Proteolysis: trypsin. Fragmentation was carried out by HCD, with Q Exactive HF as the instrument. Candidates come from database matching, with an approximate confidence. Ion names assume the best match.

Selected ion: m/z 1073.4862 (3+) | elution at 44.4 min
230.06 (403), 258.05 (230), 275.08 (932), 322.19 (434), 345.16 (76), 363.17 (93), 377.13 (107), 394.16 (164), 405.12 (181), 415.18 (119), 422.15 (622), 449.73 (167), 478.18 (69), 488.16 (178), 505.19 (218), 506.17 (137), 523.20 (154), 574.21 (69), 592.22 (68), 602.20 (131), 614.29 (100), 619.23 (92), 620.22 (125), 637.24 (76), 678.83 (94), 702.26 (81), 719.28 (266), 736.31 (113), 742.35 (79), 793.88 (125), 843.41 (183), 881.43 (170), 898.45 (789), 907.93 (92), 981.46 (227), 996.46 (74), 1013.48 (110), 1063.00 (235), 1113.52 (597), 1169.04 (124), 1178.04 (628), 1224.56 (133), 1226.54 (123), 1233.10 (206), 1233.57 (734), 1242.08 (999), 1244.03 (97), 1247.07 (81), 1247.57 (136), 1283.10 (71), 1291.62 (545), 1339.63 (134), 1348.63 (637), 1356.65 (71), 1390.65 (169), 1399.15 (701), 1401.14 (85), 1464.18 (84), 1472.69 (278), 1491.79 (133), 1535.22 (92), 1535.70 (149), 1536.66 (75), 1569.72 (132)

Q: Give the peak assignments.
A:
258.05: b2-NH3
275.08: b2
322.19: y2
345.16: internal NFT-H2O
363.17: internal NFT
394.16: a3
405.12: b3-NH3
422.15: b3
449.73: y6^2+
505.19: b4-H2O
506.17: b4-NH3
523.20: b4
614.29: y4
619.23: b5-H2O
620.22: b5-NH3
637.24: b5
678.83: y10^2+
719.28: b6-NH3
736.31: b6
793.88: y12^2+
843.41: y13^2+
881.43: y6-NH3
898.45: y6
907.93: y14^2+
981.46: y15^2+
996.46: y7-NH3
1013.48: y7
1063.00: y16^2+
1113.52: y17^2+
1169.04: y18-H2O^2+
1178.04: y18^2+
1226.54: y9-NH3
1233.57: y19-NH3^2+
1242.08: y19^2+
1283.10: y20-NH3^2+
1291.62: y20^2+
1339.63: y10-NH3
1348.63: y21^2+
1356.65: y10
1390.65: y22-NH3^2+
1399.15: y22^2+
1464.18: y23-NH3^2+
1472.69: y23^2+
1569.72: y12-NH3

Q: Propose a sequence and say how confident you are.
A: C[+57.0215]NFTNVQETYFEVTELTEDQRYEFR, probability 0.99

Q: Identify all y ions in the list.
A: y2, y4, y6, y7, y10, y12, y13, y14, y15, y16, y17, y18, y19, y20, y21, y22 and y23.

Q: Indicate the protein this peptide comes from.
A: Titin (A0A480SN35), residues 20509 to 20533; number of other genes with the same peptide: 18.

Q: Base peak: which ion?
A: m/z 1242.08 is y19^2+: the last 19 residues (QETYFEVTELTEDQRYEFR), charge 2+.

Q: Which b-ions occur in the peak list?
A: b2, b3, b4, b5 and b6.